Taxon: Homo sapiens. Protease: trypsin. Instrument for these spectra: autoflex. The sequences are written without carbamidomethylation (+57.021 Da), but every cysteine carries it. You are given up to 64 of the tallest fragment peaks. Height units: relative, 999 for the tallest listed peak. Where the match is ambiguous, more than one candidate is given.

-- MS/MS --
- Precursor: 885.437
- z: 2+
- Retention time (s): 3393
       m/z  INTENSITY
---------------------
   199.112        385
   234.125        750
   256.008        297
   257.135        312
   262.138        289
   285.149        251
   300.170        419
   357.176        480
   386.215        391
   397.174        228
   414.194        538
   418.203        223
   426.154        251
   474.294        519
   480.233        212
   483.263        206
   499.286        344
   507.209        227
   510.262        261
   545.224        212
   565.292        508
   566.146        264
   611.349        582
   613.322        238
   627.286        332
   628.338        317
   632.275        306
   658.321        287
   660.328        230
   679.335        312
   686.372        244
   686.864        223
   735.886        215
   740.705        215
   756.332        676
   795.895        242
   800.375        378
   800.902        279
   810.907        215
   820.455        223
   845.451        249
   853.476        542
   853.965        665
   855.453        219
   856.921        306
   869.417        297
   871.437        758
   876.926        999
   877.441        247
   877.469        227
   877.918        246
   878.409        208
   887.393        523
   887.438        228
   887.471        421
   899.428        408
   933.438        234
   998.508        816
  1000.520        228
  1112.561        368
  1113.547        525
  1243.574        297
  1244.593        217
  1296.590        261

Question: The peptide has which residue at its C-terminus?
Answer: Lysine, K.

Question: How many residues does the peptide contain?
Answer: Length: 15 residues.

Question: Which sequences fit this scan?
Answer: GLNELMNVCQHVLDK
Estimated confidence: 99%
Not ruled out: none

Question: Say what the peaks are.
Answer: 876.926 = precursor-NH3++ | 998.508 = y8 | 871.437 = b8 | 611.349 = y5 | 414.194 = b4 | 474.294 = y4 | 357.176 = int. LNE | 899.428 = y7 | 800.375 = y13++ | 1112.561 = y9 | 856.921 = y14++ | 1243.574 = y10 | 262.138 = y2 | 658.321 = b6 | 510.262 = b5-NH3 | 1296.590 = b11 | 426.154 = int. CQH | 397.174 = b4-NH3